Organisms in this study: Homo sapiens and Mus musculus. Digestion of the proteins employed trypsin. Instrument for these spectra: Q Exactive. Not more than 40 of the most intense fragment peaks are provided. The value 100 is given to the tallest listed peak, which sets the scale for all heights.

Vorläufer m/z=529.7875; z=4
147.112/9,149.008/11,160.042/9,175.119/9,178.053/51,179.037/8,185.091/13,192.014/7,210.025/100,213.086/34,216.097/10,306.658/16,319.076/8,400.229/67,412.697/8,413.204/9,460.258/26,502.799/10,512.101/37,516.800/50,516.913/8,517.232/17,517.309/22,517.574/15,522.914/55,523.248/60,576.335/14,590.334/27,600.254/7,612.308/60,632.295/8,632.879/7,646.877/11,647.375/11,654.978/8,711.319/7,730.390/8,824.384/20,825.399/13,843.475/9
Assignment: KSPRPAGPQLFLPDPDPQR
ID confidence: 90%
Alternatives: none
PTMs: none | Molecular formula: C95H150N28O27 | Calculated mass: 2115.1225 Da | Mass error: -0.8 ppm | Explained intensity: 35% | Backbone bonds with an ion: 7 of 18 | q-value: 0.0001 | Protein: Protein PAXX (PAXX, Q9BUH6) | Protein's organism: Homo sapiens | Observed mass: 2115.121 Da
Assigned peaks: 175.12 y1 | 400.23 y3 | 612.31 y5 | 306.66 y5^2 | 824.38 y7 | 412.70 y7^2 | 460.26 b9^2 | 516.80 b10^2 | 590.33 b11^2 | 646.88 b12^2 | 647.38 b12^2+i